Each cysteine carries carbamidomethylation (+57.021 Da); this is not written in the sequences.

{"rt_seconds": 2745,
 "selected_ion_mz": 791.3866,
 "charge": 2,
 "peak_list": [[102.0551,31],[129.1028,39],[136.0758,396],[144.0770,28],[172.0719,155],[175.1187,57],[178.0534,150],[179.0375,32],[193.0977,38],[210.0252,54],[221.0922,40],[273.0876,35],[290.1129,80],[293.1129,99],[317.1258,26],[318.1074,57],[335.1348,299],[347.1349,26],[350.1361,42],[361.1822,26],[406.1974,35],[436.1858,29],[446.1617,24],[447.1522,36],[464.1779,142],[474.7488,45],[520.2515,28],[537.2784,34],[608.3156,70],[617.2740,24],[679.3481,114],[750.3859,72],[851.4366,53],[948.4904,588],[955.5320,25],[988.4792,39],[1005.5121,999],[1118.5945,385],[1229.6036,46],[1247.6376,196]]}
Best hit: NGYELGPTAAANFTR
ID confidence: near certain, 99%
Theoretical neutral mass: 1580.7583 Da | Backbone bonds with an ion: 11 of 14 | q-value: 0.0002 | Observed mass: 1580.759 Da
Peak annotations: 1005.5121 y10, 948.4904 y9, 136.0758 imm(Y), 1118.5945 y11, 335.1348 b3, 1247.6376 y12, 172.0719 b2, 464.1779 b4, 679.3481 y6, 293.1129 internal YE, 750.3859 y7, 608.3156 y5, 175.1187 y1, 318.1074 b3-NH3, 851.4366 y8, 474.7488 y9++, 350.1361 internal GYE, 221.0922 internal GY, 988.4792 y10-NH3, 193.0977 internal GY-CO, 447.1522 b4-NH3, 406.1974 internal YEL, 537.2784 y4, 102.0551 imm(E), 436.1858 a4, 144.0770 a2, 520.2515 y4-NH3, 317.1258 b3-H2O

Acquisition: The enzyme used for digestion was trypsin. Spectra were acquired by HCD fragmentation; the instrument was Q Exactive.